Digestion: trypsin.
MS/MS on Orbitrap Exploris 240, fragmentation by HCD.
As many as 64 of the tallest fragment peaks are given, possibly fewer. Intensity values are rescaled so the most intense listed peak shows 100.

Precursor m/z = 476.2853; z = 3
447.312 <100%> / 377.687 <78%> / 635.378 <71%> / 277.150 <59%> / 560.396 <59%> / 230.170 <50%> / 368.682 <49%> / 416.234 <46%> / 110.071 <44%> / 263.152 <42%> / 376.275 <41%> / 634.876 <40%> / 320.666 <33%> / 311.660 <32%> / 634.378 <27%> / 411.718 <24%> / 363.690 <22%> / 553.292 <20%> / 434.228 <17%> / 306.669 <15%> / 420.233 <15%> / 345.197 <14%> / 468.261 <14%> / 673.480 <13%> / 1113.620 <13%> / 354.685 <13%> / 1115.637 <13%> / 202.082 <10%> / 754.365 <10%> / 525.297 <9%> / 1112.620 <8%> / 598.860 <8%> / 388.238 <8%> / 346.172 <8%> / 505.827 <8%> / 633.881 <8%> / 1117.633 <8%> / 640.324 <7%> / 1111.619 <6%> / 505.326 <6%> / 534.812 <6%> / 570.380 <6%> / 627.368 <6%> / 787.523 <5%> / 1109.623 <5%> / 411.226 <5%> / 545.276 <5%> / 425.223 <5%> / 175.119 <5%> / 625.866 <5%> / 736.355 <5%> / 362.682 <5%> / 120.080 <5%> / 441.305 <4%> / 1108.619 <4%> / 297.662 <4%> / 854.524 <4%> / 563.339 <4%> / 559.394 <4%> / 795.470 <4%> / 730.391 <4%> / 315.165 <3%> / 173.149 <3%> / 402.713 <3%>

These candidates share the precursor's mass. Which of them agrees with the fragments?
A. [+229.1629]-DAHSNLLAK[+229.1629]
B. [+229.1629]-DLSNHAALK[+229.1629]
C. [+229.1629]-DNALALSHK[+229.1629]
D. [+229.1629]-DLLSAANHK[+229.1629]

Selected: A, [+229.1629]-DAHSNLLAK[+229.1629]. Matched b and y ions by option: 14 for A, 4 for B, 2 for C and 3 for D.

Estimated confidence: 99%
Peak assignments: {"110.07": "imm H", "202.08": "SN internal", "230.17": "tag ion", "277.15": "b3++", "311.66": "b4-H2O++", "315.17": "SNL internal", "320.67": "b4++", "345.20": "b1", "368.68": "b5-H2O++", "376.28": "y1", "377.69": "b5++", "388.24": "a2", "416.23": "b2", "425.22": "b6-H2O++", "434.23": "b6++", "447.31": "y2", "525.30": "a3", "553.29": "b3", "560.40": "y3", "640.32": "b4", "673.48": "y4", "736.36": "b5-H2O", "754.37": "b5", "787.52": "y5"}